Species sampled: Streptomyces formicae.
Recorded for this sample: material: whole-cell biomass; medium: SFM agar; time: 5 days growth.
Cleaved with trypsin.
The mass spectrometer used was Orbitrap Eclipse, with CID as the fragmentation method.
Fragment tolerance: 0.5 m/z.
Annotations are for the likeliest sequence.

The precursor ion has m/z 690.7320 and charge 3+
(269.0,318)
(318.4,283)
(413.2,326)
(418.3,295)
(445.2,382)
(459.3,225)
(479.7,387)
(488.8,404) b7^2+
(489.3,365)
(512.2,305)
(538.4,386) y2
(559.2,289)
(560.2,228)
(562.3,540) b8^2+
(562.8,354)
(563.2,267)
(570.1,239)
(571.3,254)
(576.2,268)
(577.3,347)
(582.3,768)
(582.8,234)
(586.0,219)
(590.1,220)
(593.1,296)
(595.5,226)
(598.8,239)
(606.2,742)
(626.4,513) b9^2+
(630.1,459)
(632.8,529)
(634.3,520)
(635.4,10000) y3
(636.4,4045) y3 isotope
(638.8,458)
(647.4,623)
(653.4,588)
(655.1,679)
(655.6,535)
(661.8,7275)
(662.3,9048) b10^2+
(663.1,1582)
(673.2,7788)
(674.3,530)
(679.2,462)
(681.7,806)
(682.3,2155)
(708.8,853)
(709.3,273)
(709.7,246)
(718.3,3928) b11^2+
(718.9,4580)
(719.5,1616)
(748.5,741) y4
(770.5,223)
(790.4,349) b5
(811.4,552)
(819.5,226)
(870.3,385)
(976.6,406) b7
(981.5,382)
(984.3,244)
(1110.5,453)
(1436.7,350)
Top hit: [TMTpro]-QSQAASVFQALPSK[TMTpro]
Reliability: 0.99
PTMs: a TMTpro tag on the N-terminus and a TMTpro tag on K14; Cleavages seen: 7 of 13; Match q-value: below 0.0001; Organism: Streptomyces formicae; Order taken from the database: Q1-A5, S6-V7, S13-K14